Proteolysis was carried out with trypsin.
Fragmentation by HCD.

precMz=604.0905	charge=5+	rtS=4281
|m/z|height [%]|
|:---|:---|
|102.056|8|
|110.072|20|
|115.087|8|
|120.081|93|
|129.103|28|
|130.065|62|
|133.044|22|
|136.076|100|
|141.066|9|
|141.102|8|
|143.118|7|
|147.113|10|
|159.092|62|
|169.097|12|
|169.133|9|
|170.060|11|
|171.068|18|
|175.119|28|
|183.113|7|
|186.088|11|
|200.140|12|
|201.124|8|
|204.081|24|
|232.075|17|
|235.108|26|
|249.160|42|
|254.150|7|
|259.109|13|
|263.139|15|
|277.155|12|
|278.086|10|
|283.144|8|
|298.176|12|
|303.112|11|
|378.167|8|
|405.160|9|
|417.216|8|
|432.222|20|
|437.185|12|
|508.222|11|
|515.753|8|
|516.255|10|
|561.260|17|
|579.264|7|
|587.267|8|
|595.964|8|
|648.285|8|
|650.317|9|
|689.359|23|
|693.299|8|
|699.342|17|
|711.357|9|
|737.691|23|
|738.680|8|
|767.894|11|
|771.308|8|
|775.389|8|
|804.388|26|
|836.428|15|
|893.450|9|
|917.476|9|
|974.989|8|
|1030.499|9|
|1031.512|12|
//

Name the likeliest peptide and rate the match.
YLC[Carbamidomethyl]AANIDFYNHLDKFNIDKEAGER
Probability correct: 99%

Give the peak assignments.
136.076 → immonium Y
120.081 → immonium F
249.160 → a2
175.119 → y1
804.388 → y7
204.081 → int. C[Carbamidomethyl]A-CO
689.359 → y6
737.691 → y18 3+
133.044 → immonium C(cam)
432.222 → y4
110.072 → immonium H
699.342 → y17 3+
561.260 → y5
232.075 → int. C[Carbamidomethyl]A
836.428 → y14 2+
437.185 → b3
1031.512 → y9
277.155 → b2
767.894 → y13 2+
303.112 → int. C[Carbamidomethyl]AA
186.088 → int. AN
508.222 → b4
516.255 → y9 2+
650.317 → y16 3+
917.476 → y8
893.450 → y15 2+
711.357 → y12 2+
693.299 → b6
974.989 → y16 2+
595.964 → y15 3+
102.056 → immonium E
775.389 → y19 3+
579.264 → b5